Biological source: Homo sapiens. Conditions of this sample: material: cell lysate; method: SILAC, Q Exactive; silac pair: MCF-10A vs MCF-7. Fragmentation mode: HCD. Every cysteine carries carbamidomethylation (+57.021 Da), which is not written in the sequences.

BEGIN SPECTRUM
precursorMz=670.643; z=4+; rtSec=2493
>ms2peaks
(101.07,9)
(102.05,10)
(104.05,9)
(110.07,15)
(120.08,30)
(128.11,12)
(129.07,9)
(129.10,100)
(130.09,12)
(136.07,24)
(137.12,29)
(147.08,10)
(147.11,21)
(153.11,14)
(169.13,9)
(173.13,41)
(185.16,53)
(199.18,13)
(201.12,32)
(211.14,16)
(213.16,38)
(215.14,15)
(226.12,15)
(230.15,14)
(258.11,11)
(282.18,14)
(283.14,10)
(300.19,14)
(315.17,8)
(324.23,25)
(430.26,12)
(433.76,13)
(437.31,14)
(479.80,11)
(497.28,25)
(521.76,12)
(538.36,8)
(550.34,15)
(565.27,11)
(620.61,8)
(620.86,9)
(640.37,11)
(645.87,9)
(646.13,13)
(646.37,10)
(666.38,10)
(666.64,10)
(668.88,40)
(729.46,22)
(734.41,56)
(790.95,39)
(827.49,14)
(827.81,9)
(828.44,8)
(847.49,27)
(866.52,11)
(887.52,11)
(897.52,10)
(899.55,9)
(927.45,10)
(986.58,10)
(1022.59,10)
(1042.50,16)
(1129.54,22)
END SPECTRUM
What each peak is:
129.10,y1-H2O+
734.41,y14++
173.13,a2+
668.88,y13++
790.95,y15++
201.12,b2+
847.49,y16++
729.46,y7+
147.11,y1+
550.34,b10++
110.07,immonium H
433.76,y8++
646.13,y24++++ isotope
130.09,y1-NH3+
430.26,b4+
866.52,y8+
640.37,y12++
102.05,immonium E
986.58,b9+
666.38,p-NH3++++
104.05,immonium M
645.87,y24++++
620.86,y23++++ isotope
620.61,y23++++
Candidates, best first:
1. VTKTDKTLVLLMGKEGVHGGLINKK | 90%
Modified residues: none | Elemental formula: C119H211N33O34S | Monoisotopic mass: 2678.5517 Da | Bonds covered: 11 of 24 | Precursor neutral mass: 2678.543 Da | Order not fixed by the main ion series: K3-T4, D5-V9, K14-V17, G19-K24